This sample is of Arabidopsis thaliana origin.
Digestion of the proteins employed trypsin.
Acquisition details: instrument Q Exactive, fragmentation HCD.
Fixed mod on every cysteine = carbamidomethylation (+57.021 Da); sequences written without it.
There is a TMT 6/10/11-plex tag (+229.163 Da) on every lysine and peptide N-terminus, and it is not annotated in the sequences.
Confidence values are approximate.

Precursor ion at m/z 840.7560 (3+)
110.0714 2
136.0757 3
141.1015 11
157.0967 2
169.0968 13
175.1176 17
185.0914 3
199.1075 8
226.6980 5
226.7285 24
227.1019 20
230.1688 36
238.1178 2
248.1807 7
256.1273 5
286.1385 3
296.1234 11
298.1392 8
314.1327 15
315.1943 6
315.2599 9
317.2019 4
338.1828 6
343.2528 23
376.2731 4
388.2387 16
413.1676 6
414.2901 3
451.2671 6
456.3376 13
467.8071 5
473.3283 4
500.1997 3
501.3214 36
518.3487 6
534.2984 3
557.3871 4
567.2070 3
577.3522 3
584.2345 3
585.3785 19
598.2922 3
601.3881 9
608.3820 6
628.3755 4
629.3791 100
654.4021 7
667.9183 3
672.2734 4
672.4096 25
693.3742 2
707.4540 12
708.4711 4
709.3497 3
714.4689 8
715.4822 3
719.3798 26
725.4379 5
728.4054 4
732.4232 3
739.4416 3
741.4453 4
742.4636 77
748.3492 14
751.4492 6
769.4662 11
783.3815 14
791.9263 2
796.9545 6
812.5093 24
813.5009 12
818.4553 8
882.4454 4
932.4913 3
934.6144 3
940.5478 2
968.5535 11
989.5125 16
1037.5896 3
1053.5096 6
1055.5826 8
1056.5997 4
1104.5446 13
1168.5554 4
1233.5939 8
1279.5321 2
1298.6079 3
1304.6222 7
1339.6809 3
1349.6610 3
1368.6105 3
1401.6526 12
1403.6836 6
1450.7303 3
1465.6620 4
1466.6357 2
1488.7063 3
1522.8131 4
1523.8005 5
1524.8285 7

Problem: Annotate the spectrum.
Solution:
m/z 175.1176: y1 +R
m/z 338.1828: y2 +Y
m/z 451.2671: y3 +L
m/z 598.2922: y4 +M(+15.99)
m/z 783.3815: y6 +GQ
m/z 882.4454: y7 +V
m/z 1053.5096: y9 +GN
m/z 1168.5554: y10 +D
m/z 1368.6105: y12 +AE
m/z 1465.6620: y13 +P
m/z 317.2019: b1 +S
m/z 388.2387: b2 +A
m/z 501.3214: b3 +I
m/z 629.3791: b4 +Q
m/z 742.4636: b5 +L
m/z 968.5535: b7 +PE
m/z 1055.5826: b8 +S
m/z 534.2984: y4-CH4SO
m/z 719.3798: y6-CH4SO
m/z 818.4553: y7-CH4SO
m/z 932.4913: y8-CH4SO
m/z 989.5125: y9-CH4SO
m/z 1104.5446: y10-CH4SO
m/z 1233.5939: y11-CH4SO
m/z 1304.6222: y12-CH4SO
m/z 1401.6526: y13-CH4SO
m/z 1488.7063: y14-CH4SO
m/z 725.4379: b5-NH3
m/z 1037.5896: b8-H2O
m/z 1450.7303: b12-NH3
m/z 473.3283: a3
m/z 601.3881: a4
m/z 714.4689: a5
m/z 238.1178: internal-SPA-H2O
m/z 256.1273: internal-SPA
m/z 296.1234: internal-PES-H2O
m/z 298.1392: internal-PAE
m/z 314.1327: internal-PES
m/z 413.1676: internal-PAED
m/z 584.2345: internal-PAEDGN
m/z 136.0757: immonium Y
m/z 230.1688: whole tag
m/z 715.4822: a5 M+1
m/z 1056.5997: b8 M+1

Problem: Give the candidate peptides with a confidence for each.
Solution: SAIQLPESPAEDGNVGQM(+15.99)LYR (99%)

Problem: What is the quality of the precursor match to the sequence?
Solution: The deviation from the calculated m/z of 840.7582 is -2.7 ppm.